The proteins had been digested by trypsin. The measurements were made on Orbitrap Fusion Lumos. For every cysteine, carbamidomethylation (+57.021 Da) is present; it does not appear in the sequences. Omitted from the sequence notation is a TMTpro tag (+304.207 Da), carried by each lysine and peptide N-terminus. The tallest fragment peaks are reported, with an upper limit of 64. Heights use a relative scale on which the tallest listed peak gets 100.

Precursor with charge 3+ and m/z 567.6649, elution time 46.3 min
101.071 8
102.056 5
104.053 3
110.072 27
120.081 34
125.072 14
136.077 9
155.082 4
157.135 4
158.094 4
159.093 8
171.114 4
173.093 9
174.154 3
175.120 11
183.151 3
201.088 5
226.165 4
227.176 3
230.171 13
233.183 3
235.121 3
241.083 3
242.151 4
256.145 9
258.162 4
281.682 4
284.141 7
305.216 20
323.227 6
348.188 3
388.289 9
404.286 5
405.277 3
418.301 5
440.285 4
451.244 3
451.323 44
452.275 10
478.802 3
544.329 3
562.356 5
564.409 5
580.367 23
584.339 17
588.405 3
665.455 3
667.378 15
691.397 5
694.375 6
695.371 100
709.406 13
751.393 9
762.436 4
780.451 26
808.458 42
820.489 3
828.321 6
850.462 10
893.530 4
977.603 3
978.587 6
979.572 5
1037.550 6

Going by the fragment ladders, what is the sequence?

Neutral mass 1699.973 Da (precursor m/z 567.6649, 3+).

Stepping through the y ions from the C-terminus, beginning from water plus a proton (19.018):
y1 451.323: +432.305 = K(+304.21)
y2 580.367: +129.044 = E
y3 709.406: +129.039 = E
y4 780.451: +71.045 = A
y5 893.530: +113.079 = L/I
MH+ minus the last y ion: 807.45 = a gap of unknown composition

b ladder, read from the N-terminal end, beginning with a proton (1.007):
b ion 695.371: +694.364 = a gap of unknown composition
b ion 808.458: +113.087 = L/I

These steps get as far as [gap 694.364]LLAEEK, leaving the gaps open. L = Leu or Ile.

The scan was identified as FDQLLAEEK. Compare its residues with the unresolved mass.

Gap 694.364 -> [TMTpro]-FDQ (694.361)
Whole peptide: calculated 1699.964 Da, measured 1699.973.

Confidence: 99%
Fragment annotation:
imm Q: 101.071
imm E: 102.056
imm F: 120.081
int AE-CO: 173.093
int AE: 201.088
y1++: 226.165
int LL: 227.176
int QL: 242.151
y2-H2O++: 281.682
cleaved tag: 305.216
y1+: 451.323
y2-H2O+: 562.356
y2+: 580.367
a3+: 667.378
y3-H2O+: 691.397
b3+: 695.371
y3+: 709.406
y4-H2O+: 762.436
y4+: 780.451
b4+: 808.458
y5+: 893.530